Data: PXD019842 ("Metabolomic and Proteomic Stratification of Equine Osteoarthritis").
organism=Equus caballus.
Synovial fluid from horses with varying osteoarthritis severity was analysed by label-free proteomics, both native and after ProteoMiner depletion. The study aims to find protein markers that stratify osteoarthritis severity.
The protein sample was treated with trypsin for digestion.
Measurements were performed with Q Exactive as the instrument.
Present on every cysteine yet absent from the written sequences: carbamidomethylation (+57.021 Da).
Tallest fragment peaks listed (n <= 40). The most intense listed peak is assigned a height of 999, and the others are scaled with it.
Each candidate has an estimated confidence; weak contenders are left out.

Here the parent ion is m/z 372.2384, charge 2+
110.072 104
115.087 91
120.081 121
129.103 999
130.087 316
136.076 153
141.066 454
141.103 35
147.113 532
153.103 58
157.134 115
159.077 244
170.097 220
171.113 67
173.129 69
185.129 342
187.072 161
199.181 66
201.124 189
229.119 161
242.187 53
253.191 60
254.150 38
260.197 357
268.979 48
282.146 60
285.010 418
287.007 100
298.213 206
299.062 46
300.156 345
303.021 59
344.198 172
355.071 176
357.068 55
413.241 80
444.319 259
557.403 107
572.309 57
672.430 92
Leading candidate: ADIALLK
Chance of being right: 75%
Other contenders: ADIALIK (prob. 10%); none of these (prob. 15%)
I/L variants: identical fragment masses.
Neutral mass: 742.462 Da
Fragment assignments (first sequence):
m/z 129.103: y1-H2O
m/z 147.113: y1
m/z 260.197: y2
m/z 300.156: b3
m/z 130.087: y1-NH3
m/z 444.319: y4
m/z 159.077: a2
m/z 298.213: internal-IAL
m/z 187.072: b2
m/z 557.403: y5
m/z 672.430: y6
m/z 413.241: internal-DIAL
m/z 282.146: b3-H2O
m/z 242.187: y2-H2O